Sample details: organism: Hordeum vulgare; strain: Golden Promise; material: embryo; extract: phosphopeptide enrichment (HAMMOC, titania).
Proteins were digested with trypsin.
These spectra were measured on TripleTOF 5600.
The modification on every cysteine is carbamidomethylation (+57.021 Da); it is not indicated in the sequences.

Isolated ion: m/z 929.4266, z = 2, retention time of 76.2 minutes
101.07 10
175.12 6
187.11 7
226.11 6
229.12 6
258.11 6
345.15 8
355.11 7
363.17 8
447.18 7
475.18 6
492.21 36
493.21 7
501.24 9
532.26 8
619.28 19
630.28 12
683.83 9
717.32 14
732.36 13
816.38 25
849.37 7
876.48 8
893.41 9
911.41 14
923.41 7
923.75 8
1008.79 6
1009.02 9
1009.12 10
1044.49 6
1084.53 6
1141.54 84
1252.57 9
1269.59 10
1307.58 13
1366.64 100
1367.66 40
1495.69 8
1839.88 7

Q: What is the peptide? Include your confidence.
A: FSQEPQPIDWEYYR (confidence 0.99)

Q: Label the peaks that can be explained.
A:
m/z 175.12: y1 +R
m/z 501.24: y3 +YY
m/z 630.28: y4 +E
m/z 816.38: y5 +W
m/z 1044.49: y7 +ID
m/z 1141.54: y8 +P
m/z 1269.59: y9 +Q
m/z 1366.64: y10 +P
m/z 683.83: y10^2+
m/z 1495.69: y11 +E
m/z 363.17: b3 +FSQ
m/z 492.21: b4 +E
m/z 717.32: b6 +PQ
m/z 1252.57: y9-NH3
m/z 345.15: b3-H2O
m/z 475.18: b4-NH3
m/z 258.11: int QE

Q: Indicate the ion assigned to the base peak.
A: You are looking at y10 at m/z 1366.64, which corresponds to the last 10 residues (PQPIDWEYYR), charge 1+.